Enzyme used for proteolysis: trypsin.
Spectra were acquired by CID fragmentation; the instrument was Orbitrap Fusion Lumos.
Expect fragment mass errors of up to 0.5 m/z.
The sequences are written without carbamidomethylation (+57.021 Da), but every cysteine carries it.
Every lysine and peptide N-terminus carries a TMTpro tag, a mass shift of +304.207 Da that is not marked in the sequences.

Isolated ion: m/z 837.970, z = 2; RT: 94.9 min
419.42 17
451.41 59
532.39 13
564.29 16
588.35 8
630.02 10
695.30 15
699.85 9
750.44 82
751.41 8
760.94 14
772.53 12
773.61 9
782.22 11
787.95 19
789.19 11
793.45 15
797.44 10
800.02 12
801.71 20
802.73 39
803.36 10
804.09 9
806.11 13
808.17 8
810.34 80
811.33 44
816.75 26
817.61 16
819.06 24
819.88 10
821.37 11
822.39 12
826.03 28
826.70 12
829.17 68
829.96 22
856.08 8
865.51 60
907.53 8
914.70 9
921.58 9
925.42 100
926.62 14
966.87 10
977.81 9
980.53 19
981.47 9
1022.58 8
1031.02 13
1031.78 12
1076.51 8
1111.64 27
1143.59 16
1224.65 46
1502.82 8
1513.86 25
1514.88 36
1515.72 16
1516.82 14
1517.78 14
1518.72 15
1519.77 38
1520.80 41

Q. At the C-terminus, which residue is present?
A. Lysine [K].

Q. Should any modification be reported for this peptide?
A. No modifications to list.

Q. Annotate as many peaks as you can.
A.
* 451.41 = y1 +K
* 564.29 = y2 +L
* 750.44 = y3 +W
* 865.51 = y4 +D
* 980.53 = y5 +D
* 1143.59 = y6 +Y
* 532.39 = b2 +NL
* 695.30 = b3 +Y
* 810.34 = b4 +D
* 925.42 = b5 +D
* 1111.64 = b6 +W
* 1224.65 = b7 +L
* 793.45 = b4-NH3
* 907.53 = b5-H2O
* 829.17 = precursor-H2O(2+)
* 751.41 = y3 M+1
* 811.33 = b4 M+1
* 981.47 = y5 M+1

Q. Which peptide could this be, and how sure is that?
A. NLYDDWLK
ID confidence: 0.99
Other candidates: none

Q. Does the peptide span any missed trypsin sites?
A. Missed cleavages: none.